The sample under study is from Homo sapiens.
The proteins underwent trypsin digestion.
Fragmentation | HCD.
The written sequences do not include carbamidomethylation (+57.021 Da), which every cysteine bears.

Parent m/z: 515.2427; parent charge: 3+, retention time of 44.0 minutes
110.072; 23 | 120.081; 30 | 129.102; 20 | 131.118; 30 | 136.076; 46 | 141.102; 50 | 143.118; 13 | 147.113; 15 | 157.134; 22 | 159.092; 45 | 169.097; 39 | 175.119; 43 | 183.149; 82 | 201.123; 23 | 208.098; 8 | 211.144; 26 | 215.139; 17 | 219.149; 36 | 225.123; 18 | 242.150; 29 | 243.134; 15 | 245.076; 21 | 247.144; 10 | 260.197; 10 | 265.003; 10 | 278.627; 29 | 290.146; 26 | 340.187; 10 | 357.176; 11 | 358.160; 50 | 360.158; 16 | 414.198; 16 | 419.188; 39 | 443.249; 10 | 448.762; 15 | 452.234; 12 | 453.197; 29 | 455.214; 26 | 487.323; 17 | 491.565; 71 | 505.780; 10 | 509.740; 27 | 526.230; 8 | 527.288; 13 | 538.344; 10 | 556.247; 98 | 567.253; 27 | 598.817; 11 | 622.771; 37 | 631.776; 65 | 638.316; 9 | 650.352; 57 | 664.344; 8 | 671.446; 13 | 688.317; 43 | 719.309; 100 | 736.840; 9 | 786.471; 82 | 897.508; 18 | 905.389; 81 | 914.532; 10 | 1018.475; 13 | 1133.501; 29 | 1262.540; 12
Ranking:
* APIQ(deam)DIWYHEDR	near certain, 99%
Elemental formula: C70H98N18O22
Error: -2.6 ppm
Taxon: Homo sapiens
Observed mass: 1542.706 Da
Fragment matches:
110.072; 23 <H immonium> | 120.081; 30 <?> | 129.102; 20 <?> | 131.118; 30 <?> | 136.076; 46 <Y immonium> | 141.102; 50 <a2> | 143.118; 13 <?> | 147.113; 15 <?> | 157.134; 22 <?> | 159.092; 45 <W immonium> | 169.097; 39 <b2> | 175.119; 43 <y1> | 183.149; 82 <internal-PI-CO> | 201.123; 23 <?> | 208.098; 8 <?> | 211.144; 26 <internal-PI> | 215.139; 17 <internal-IQ(deam)-CO> | 219.149; 36 <?> | 225.123; 18 <?> | 242.150; 29 <?> | 243.134; 15 <internal-IQ(deam)> | 245.076; 21 <internal-Q(deam)D> | 247.144; 10 <?> | 260.197; 10 <?> | 265.003; 10 <?> | 278.627; 29 <y4^2> | 290.146; 26 <y2> | 340.187; 10 <internal-PIQ(deam)> | 357.176; 11 <?> | 358.160; 50 <internal-IQ(deam)D> | 360.158; 16 <y5^2> | 414.198; 16 <?> | 419.188; 39 <y3> | 443.249; 10 <?> | 448.762; 15 <?> | 452.234; 12 <?> | 453.197; 29 <y6^2> | 455.214; 26 <internal-PIQ(deam)D> | 487.323; 17 <?> | 491.565; 71 <y11^3> | 505.780; 10 <?> | 509.740; 27 <y7^2> | 526.230; 8 <?> | 527.288; 13 <?> | 538.344; 10 <?> | 556.247; 98 <y4> | 567.253; 27 <y8^2> | 598.817; 11 <?> | 622.771; 37 <y9-H2O^2> | 631.776; 65 <y9^2> | 638.316; 9 <?> | 650.352; 57 <?> | 664.344; 8 <?> | 671.446; 13 <?> | 688.317; 43 <y10^2> | 719.309; 100 <y5> | 736.840; 9 <y11^2> | 786.471; 82 <?> | 897.508; 18 <?> | 905.389; 81 <y6> | 914.532; 10 <?> | 1018.475; 13 <y7> | 1133.501; 29 <y8> | 1262.540; 12 <y9>